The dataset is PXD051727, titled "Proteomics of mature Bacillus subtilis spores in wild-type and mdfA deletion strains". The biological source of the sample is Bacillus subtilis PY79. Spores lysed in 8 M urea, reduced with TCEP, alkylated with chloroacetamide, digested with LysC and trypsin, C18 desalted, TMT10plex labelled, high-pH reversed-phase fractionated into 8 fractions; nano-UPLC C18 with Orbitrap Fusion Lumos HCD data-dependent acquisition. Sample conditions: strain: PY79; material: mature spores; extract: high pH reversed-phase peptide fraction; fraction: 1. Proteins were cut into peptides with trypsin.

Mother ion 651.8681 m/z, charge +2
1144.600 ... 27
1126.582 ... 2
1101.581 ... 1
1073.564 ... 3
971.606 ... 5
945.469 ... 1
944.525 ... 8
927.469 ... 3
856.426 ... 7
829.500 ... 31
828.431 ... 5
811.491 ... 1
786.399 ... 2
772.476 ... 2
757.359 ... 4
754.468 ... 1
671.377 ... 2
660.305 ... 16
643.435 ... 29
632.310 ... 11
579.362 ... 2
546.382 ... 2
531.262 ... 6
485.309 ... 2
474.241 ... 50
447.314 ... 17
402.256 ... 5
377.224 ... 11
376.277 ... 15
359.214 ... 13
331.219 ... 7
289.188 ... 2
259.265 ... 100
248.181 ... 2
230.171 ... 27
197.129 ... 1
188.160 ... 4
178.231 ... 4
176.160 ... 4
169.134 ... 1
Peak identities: 169.134 int PV-CO, 197.129 int PV, 230.171 whole tag, 331.219 a1, 359.214 b1, 376.277 y1, 447.314 y2, 474.241 b2, 531.262 b3, 546.382 y3, 632.310 a4, 643.435 y4, 660.305 b4, 754.468 y5-H2O, 757.359 b5, 772.476 y5, 811.491 y6-H2O, 828.431 a6, 829.500 y6, 856.426 b6, 927.469 b7, 944.525 y7
Putative peptide: (tmt)-EN(deam)GEPVAK(tmt) (confidence 99%)
PTMs: a TMT 6/10/11-plex tag on the N-terminus, deamidation on N2 and a TMT 6/10/11-plex tag on K8
Elemental formula: C51[13C]8H97N11[15N]2O19
Theoretical neutral mass: 1301.7233 Da
Intensity explained: 59%
Bonds covered: 7 of 7
Source protein: 2,3-bisphosphoglycerate-independent phosphoglycerate mutase (gpmI, P39773)
Location: 241-248
Protein's organism: Bacillus subtilis
Neutral mass: 1301.722 Da
Order not fixed by the main ion series: none